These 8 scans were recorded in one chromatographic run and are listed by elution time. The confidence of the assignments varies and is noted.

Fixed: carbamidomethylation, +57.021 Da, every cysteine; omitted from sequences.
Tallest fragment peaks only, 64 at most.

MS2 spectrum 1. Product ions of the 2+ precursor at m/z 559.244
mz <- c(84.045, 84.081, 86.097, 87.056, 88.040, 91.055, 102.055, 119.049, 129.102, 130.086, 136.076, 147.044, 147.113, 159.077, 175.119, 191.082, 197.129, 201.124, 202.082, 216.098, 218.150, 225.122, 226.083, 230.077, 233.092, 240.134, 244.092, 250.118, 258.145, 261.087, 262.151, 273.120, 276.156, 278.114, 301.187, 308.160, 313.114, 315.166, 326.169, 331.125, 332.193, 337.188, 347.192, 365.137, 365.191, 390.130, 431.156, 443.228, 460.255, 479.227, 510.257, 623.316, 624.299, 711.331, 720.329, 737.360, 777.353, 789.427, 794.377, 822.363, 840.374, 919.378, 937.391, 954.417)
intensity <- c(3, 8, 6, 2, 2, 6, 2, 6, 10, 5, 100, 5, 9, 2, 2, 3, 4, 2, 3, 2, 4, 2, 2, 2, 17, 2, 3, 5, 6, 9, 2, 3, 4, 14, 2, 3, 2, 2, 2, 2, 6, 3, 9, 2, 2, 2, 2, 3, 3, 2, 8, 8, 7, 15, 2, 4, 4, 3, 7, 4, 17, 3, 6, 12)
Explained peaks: {"147.11": "y1", "276.16": "y2", "347.19": "y3", "510.26": "y4", "624.30": "y5", "711.33": "y6", "840.37": "y7", "954.42": "y8", "278.11": "b2", "129.10": "y1-H2O", "130.09": "y1-NH3", "258.15": "y2-H2O", "822.36": "y7-H2O", "937.39": "y8-NH3", "261.09": "b2-NH3", "390.13": "b3-NH3", "250.12": "a2", "202.08": "internal SN", "216.10": "internal NE-CO", "226.08": "internal NE-H2O", "244.09": "internal NE", "313.11": "internal NES-H2O", "331.13": "internal NES", "84.05": "imm E-H2O", "84.08": "imm K-NH3", "87.06": "imm N", "102.06": "imm E", "136.08": "imm Y"}
Interpretation: YNESNYAT[+27.9949]K
Match confidence: 90%
Other candidates: none close
PTMs: formylation on T8
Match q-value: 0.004
Source protein: Outer membrane protein (PBR_0332, D8DXY3)
Protein's organism: Segatella baroniae
Neutral mass: 1116.473 Da

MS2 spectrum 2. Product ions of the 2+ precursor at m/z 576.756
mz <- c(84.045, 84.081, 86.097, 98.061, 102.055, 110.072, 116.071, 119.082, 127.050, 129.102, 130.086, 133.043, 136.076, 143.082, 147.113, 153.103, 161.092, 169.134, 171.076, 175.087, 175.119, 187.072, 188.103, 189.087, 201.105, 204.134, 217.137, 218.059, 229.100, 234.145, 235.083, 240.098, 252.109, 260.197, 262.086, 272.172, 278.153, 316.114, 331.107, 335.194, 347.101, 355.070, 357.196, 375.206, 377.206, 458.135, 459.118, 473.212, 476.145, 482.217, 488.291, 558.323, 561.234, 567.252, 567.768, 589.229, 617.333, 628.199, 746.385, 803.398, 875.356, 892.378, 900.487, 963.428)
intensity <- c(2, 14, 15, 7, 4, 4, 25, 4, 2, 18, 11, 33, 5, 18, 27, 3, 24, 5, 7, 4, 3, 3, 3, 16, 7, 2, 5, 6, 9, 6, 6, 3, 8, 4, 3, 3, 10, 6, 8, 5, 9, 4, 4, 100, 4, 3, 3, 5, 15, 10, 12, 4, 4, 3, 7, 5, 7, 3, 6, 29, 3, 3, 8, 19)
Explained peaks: {"147.11": "y1", "278.15": "y2", "375.21": "y3", "488.29": "y4", "617.33": "y5", "803.40": "y7", "963.43": "y8", "482.22": "y8++", "189.09": "b2", "129.10": "y1-H2O", "130.09": "y1-NH3", "357.20": "y3-H2O", "473.21": "y8-H2O++", "171.08": "b2-H2O", "331.11": "b3-H2O", "161.09": "a2", "567.25": "precursor-H2O++", "187.07": "internal GE", "201.11": "internal PM-CO", "218.06": "internal CG", "229.10": "internal PM", "262.09": "internal TC", "316.11": "internal GEE", "347.10": "internal CGE", "476.15": "internal CGEE", "84.05": "imm E-H2O", "84.08": "imm K-NH3", "86.10": "imm L/I", "102.06": "imm E", "133.04": "imm C(cam)"}
Interpretation: STCGEEIPMK isolated at M+1
Match confidence: 99%
Other candidates: none close
PTMs: only the fixed ones
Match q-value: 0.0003
Source protein: Deoxyribose-phosphate aldolase (deoC, D8DXN3)
Protein's organism: Segatella baroniae
Neutral mass: 1151.497 Da (M+1 peak)

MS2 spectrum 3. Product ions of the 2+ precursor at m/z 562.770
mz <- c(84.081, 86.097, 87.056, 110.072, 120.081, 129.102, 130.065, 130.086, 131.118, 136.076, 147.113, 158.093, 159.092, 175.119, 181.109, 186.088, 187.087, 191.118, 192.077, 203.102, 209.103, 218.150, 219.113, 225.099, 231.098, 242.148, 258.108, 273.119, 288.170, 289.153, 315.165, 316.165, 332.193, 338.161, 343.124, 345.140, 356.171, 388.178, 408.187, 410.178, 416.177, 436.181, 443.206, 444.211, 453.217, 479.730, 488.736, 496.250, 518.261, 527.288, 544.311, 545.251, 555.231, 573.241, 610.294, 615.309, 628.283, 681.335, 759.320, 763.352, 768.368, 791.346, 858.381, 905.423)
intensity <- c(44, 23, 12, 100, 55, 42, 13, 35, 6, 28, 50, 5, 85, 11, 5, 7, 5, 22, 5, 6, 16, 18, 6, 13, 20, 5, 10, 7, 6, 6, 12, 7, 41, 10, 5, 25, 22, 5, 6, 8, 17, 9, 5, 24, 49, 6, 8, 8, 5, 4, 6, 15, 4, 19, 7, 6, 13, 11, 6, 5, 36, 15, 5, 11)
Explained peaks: {"147.11": "y1", "496.25": "y3", "610.29": "y4", "681.34": "y5", "768.37": "y6", "905.42": "y7", "453.22": "y7++", "488.74": "y8++", "219.11": "b2", "356.17": "b3", "443.21": "b4", "628.28": "b6", "791.35": "b7", "129.10": "y1-H2O", "130.09": "y1-NH3", "316.17": "y2-NH3", "444.21": "y7-H2O++", "479.73": "y8-H2O++", "338.16": "b3-H2O", "191.12": "a2", "763.35": "a7", "158.09": "internal AN-CO", "181.11": "internal AH-CO", "186.09": "internal AN", "209.10": "internal AH", "225.10": "internal HS", "273.12": "internal SAN", "410.18": "internal HSAN", "436.18": "internal SANY", "84.08": "imm K-NH3", "87.06": "imm N", "110.07": "imm H", "120.08": "imm F", "136.08": "imm Y", "159.09": "imm W"}
Interpretation: FAHSANYWK isolated at M+1
Match confidence: 99%
Other candidates: none close
PTMs: none
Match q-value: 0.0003
Source protein: Dipeptidyl-peptidase (PBR_0035, D8DXK2)
Protein's organism: Segatella baroniae
Neutral mass: 1123.525 Da (M+1 peak)

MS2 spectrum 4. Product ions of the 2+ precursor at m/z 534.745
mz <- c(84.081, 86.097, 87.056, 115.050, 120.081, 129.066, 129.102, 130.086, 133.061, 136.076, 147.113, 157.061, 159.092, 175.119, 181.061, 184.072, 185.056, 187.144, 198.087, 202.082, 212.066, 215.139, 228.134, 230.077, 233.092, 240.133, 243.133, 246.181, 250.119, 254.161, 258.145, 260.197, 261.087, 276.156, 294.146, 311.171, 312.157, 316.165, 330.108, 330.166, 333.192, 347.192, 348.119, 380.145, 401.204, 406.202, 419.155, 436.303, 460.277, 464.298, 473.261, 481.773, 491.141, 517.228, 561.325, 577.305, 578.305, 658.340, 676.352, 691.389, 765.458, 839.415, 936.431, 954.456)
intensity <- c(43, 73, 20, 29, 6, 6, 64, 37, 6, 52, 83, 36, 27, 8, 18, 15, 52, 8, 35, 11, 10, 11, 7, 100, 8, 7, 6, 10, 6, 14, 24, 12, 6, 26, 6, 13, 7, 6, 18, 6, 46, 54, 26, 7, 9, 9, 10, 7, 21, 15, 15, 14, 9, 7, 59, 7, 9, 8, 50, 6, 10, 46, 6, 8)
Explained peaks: {"147.11": "y1", "276.16": "y2", "347.19": "y3", "460.28": "y4", "561.33": "y5", "676.35": "y6", "839.42": "y7", "230.08": "b2", "129.10": "y1-H2O", "130.09": "y1-NH3", "258.15": "y2-H2O", "330.17": "y3-NH3", "658.34": "y6-H2O", "936.43": "y8-H2O", "212.07": "b2-H2O", "491.14": "b4-NH3", "87.06": "a1", "202.08": "a2", "187.14": "internal TL-CO", "215.14": "internal TL", "380.15": "internal YDT", "401.20": "internal DTLA", "84.08": "imm K-NH3", "86.10": "imm L/I", "136.08": "imm Y"}
Interpretation: NN[+0.9840]YDTLAEK
Match confidence: 65%
Other candidates: N[+0.9840]NYDTLAEK 35%
Positional isomers that this scan does not fully resolve.
Source protein: Uncharacterized protein (PBR_1730, D8DW09)
Protein's organism: Segatella baroniae
Neutral mass: 1067.475 Da

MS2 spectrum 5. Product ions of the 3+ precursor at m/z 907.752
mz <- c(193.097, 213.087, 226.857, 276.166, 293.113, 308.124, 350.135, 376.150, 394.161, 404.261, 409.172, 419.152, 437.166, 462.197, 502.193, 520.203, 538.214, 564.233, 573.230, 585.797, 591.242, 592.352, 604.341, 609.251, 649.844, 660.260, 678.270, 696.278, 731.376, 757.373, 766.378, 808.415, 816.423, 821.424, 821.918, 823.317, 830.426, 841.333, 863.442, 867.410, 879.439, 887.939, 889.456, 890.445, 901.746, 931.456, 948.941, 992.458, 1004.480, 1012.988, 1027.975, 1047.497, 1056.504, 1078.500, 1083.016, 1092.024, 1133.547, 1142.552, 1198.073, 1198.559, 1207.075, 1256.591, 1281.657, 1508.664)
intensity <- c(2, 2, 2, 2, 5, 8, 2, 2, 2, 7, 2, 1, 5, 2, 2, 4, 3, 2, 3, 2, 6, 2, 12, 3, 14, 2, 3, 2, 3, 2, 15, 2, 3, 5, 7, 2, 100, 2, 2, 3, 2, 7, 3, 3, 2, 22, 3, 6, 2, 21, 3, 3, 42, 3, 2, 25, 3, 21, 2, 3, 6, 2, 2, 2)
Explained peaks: {"404.26": "y3", "604.34": "y5", "816.42": "y7", "649.84": "y11++", "731.38": "y12++", "830.43": "y14++", "887.94": "y15++", "931.46": "y16++", "1012.99": "y17++", "1056.50": "y18++", "1092.02": "y19++", "1142.55": "y20++", "1207.08": "y21++", "308.12": "b3", "437.17": "b4", "538.21": "b5", "609.25": "b6", "696.28": "b7", "1281.66": "y11-NH3", "821.42": "y14-H2O++", "821.92": "y14-NH3++", "1004.48": "y17-NH3++", "1047.50": "y18-H2O++", "1083.02": "y19-H2O++", "1133.55": "y20-H2O++", "1198.56": "y21-NH3++", "419.15": "b4-H2O", "520.20": "b5-H2O", "591.24": "b6-H2O", "678.27": "b7-H2O", "841.33": "b8-H2O", "409.17": "a4", "901.75": "precursor-NH3+++", "213.09": "internal DP", "293.11": "internal YE", "350.14": "internal GYE", "376.15": "internal YET-H2O", "394.16": "internal YET"}
Interpretation: SGYETASYSDPTYPTQRPDAETRK isolated at M+1
Match confidence: 99%
Other candidates: none close
PTMs: none
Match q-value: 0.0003
Source protein: Putative RagB/SusD domain protein (PBR_0605, D8DZJ9)
Protein's organism: Segatella baroniae
Neutral mass: 2720.234 Da (M+1 peak)

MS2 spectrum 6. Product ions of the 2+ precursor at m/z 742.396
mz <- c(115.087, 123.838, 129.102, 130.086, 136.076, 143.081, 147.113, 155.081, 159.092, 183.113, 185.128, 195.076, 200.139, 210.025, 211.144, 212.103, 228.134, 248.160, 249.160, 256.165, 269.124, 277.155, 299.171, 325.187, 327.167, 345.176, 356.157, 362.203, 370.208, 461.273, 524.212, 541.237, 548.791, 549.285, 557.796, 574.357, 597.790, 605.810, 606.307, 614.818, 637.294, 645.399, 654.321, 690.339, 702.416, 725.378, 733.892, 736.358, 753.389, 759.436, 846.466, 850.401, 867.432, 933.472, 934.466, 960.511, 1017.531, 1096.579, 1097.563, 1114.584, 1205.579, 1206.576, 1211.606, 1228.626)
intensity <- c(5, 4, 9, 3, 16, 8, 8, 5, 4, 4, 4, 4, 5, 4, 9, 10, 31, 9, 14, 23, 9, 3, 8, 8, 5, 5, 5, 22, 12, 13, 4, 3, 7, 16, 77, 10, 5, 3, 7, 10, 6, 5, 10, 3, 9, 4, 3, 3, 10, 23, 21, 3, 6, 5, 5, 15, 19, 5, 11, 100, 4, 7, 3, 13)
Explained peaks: {"147.11": "y1", "248.16": "y2", "362.20": "y3", "461.27": "y4", "574.36": "y5", "645.40": "y6", "702.42": "y7", "759.44": "y8", "846.47": "y9", "960.51": "y10", "1017.53": "y11", "1114.58": "y12", "557.80": "y12++", "1228.63": "y13", "614.82": "y13++", "143.08": "b2", "256.17": "b3", "370.21": "b4", "129.10": "y1-H2O", "130.09": "y1-NH3", "345.18": "y3-NH3", "1096.58": "y12-H2O", "1097.56": "y12-NH3", "548.79": "y12-H2O++", "549.29": "y12-NH3++", "1211.61": "y13-NH3", "605.81": "y13-H2O++", "606.31": "y13-NH3++", "115.09": "a2", "155.08": "internal PG", "185.13": "internal AI", "200.14": "internal IN-CO", "212.10": "internal NP", "228.13": "internal IN", "269.12": "internal NPG", "299.17": "internal AIN", "325.19": "internal INP", "356.16": "internal PGNS"}
Interpretation: AAINPGNSGGALVNTK
Match confidence: 99%
Other candidates: none close
PTMs: none
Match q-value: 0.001
Source protein: Probable periplasmic serine endoprotease DegP-like (htrA, D8DWJ3)
Protein's organism: Segatella baroniae
Neutral mass: 1482.777 Da
Peptide ends: one end was not made by the enzyme

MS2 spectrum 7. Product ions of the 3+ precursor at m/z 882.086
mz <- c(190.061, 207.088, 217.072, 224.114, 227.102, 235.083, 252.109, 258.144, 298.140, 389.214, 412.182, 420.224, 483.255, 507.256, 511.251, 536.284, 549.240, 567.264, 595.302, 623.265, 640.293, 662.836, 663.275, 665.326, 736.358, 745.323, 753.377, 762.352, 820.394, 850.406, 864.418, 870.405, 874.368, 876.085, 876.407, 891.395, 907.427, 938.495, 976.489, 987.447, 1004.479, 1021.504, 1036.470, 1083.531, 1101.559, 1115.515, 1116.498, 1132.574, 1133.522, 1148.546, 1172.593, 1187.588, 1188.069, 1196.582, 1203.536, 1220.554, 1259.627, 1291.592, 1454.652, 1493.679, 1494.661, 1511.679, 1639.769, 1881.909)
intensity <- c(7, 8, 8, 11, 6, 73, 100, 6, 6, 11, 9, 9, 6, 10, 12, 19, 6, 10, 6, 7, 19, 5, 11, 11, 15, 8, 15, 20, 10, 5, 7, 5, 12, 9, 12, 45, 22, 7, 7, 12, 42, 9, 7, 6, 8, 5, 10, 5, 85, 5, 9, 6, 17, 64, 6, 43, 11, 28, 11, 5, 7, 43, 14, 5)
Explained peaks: {"389.21": "y3", "536.28": "y4", "665.33": "y5", "736.36": "y6", "850.41": "y7", "907.43": "y8", "1036.47": "y9", "1133.52": "y10", "567.26": "y10++", "1220.55": "y11", "1291.59": "y12", "1454.65": "y13", "1511.68": "y14", "1639.77": "y15", "820.39": "y15++", "1881.91": "y17", "1083.53": "y20++", "1196.58": "y22++", "252.11": "b2", "549.24": "b5", "762.35": "b7", "891.40": "b8", "1004.48": "b9", "1132.57": "b10", "595.30": "b11++", "258.14": "y2-NH3", "1115.52": "y10-H2O", "1116.50": "y10-NH3", "1203.54": "y11-NH3", "1494.66": "y14-NH3", "1188.07": "y22-NH3++", "235.08": "b2-NH3", "745.32": "b7-NH3", "874.37": "b8-NH3", "987.45": "b9-NH3", "224.11": "a2", "976.49": "a9", "876.09": "precursor-NH3+++", "227.10": "internal PE", "298.14": "internal PEA", "412.18": "internal PEAN", "420.22": "internal KGYA", "511.25": "internal PEANV", "640.29": "internal PEANVE"}
Interpretation: NHPEANVEIKGYASPEGNAEFNQK isolated at M+1
Match confidence: 99%
Other candidates: none close
PTMs: none
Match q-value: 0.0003
Source protein: Putative immunoreactive 43 kDa antigen PG32 (PBR_2501, D8DZE1)
Protein's organism: Segatella baroniae
Neutral mass: 2643.236 Da (M+1 peak)

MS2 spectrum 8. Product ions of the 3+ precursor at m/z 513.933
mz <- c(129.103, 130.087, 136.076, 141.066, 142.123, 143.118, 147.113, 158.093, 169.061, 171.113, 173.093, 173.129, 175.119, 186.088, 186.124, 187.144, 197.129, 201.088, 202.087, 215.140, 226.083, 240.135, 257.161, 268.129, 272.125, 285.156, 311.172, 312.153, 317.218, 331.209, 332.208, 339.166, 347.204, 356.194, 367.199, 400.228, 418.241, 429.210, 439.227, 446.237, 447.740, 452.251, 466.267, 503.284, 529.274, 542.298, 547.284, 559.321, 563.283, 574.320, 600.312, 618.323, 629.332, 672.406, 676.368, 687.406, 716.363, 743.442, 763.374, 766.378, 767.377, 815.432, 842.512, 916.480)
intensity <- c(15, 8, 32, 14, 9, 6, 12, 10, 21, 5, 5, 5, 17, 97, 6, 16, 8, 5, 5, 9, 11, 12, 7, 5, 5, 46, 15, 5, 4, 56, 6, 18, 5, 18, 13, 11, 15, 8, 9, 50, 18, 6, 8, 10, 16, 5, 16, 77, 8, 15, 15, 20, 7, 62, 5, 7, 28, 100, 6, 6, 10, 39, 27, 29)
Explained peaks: {"175.12": "y1", "347.20": "y3", "418.24": "y4", "547.28": "y5", "618.32": "y6", "563.28": "b5", "676.37": "b6", "158.09": "y1-NH3", "400.23": "y4-H2O", "529.27": "y5-H2O", "600.31": "y6-H2O", "763.37": "y7-H2O", "311.17": "b3-H2O", "312.15": "b3-NH3", "136.08": "imm Y"}
Interpretation: KAEAYLT[-18.0106]YAEATAR
Match confidence: 65%
Other candidates: KAEAYLTYAE[-18.0106]ATAR 10%
Positional isomers that this scan does not fully resolve.
Neutral mass: 1538.777 Da

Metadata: The biological material was derived from Segatella baroniae B14. Prevotella bryantii B14 was grown anaerobically with or without monensin (ethanol vehicle control) and sampled over 72 h for label-free proteomics. The design compares monensin-treated and control cultures across time points, with triplicate cultures. Protein extraction, SDS-PAGE, in-gel tryptic digest, STAGE tips; nano-LC (C18, 110 min gradient) on Q Exactive HF-X, label-free quantification with MaxQuant. Conditions of this sample: strain: B14; material: cells; medium: M2-B. Protease used: trypsin. Ions fragmented via HCD.